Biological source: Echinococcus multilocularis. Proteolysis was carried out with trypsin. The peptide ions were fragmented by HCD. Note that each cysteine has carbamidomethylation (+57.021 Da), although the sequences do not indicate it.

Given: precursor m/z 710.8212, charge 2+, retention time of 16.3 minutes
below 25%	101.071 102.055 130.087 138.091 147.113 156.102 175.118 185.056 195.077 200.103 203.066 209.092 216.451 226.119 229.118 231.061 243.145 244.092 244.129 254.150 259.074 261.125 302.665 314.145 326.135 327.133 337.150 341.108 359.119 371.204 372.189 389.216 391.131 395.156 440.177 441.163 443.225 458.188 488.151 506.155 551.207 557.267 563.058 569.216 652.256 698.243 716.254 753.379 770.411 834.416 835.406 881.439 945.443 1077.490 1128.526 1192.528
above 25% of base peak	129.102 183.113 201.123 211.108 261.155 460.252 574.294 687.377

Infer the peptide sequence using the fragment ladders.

The precursor is at m/z 710.8212, its charge is 2+, and its neutral mass is 1419.628 Da.

y series, read from the C-terminus, starting from water plus a proton (19.018):
y1 147.113: +128.095 = K
y2 261.155: +114.042 = N
y3 389.216: +128.061 = Q
y4 460.252: +71.036 = A
y5 574.294: +114.042 = N
y6 687.377: +113.083 = L/I
y7 834.416: +147.039 = M(+15.99)
y9 1077.490: +243.074 = a gap that may be D + Q, or E + N (this step gives no order)
y10 1192.528: +115.038 = D
MH+ - last y ion: 228.11 = a gap that may be D + L/I, or E + V, or M + P (this step gives no order)

What the steps support is <gap 228.11>D<gap 243.074>M[+15.9949]LNAQNK; they leave the rest open. Each L may be isoleucine.

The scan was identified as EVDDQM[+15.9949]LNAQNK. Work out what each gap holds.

228.11: EV, 228.111 by calculation
243.074: DQ, 243.086 by calculation
The peptide's calculated mass is 1419.630 Da.

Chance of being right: 99%
What each peak is: 147.113: y1 | 261.155: y2 | 389.216: y3 | 460.252: y4 | 574.294: y5 | 687.377: y6 | 834.416: y7 | 1077.490: y9 | 1192.528: y10 | 229.118: b2 | 129.102: y1-H2O | 130.087: y1-NH3 | 243.145: y2-H2O | 244.129: y2-NH3 | 371.204: y3-H2O | 372.189: y3-NH3 | 443.225: y4-NH3 | 557.267: y5-NH3 | 770.411: y7-CH4SO | 945.443: y8-NH3 | 1128.526: y10-CH4SO | 211.108: b2-H2O | 326.135: b3-H2O | 441.163: b4-H2O | 569.216: b5-H2O | 716.254: b6-H2O | 102.055: a1 | 201.123: a2 | 200.103: internal AQ | 203.066: internal DD-CO | 231.061: internal DD | 244.092: internal DQ | 261.125: internal M[+15.9949]L | 314.145: internal NAQ | 359.119: internal DDQ | 458.188: internal VDDQ | 506.155: internal DDQM[+15.9949] | 101.071: immonium Q